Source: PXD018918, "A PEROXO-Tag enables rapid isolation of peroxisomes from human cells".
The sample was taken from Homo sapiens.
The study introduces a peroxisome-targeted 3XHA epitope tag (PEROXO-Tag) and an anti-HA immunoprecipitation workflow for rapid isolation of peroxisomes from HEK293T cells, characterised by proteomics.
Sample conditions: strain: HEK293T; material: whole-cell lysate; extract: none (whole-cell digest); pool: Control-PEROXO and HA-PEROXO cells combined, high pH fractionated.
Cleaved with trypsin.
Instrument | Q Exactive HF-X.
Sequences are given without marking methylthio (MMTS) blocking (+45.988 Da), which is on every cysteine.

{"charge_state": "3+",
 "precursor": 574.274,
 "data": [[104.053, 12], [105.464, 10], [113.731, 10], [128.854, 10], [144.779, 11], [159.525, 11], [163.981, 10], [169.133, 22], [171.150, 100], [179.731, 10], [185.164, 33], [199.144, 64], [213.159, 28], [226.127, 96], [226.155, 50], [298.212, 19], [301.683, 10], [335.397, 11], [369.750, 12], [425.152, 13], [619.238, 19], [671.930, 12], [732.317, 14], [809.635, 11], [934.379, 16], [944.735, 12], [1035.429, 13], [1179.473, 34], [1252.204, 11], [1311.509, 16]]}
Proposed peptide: VVVLMGSTSDLGHCEK
Probability: 99%
Close rivals: none found
PTMs: only the fixed ones
Molecular formula: C71H121N19O24S3
Monoisotopic mass: 1719.7994 Da
Share of listed intensity explained: 52%
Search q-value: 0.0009
From protein: Bifunctional phosphoribosylaminoimidazole carboxylase/phosphoribosylaminoimidazole succinocarboxamide synthetase (PAICS, P22234)
Species: Homo sapiens
Observed mass: 1719.800 Da
Order not shown by the fragments: L4-M5, G6-S7, S9-D10, G12-H13, C14-K16
Matched peaks: [(425.152, "y3 +CEK"), (619.238, "y5 +GH"), (732.317, "y6 +L"), (934.379, "y8 +SD"), (1035.429, "y9 +T"), (1179.473, "y11 +GS"), (199.144, "b2 +VV"), (298.212, "b3 +V"), (171.150, "a2"), (185.164, "VL-CO internal"), (213.159, "VL internal"), (104.053, "immonium M")]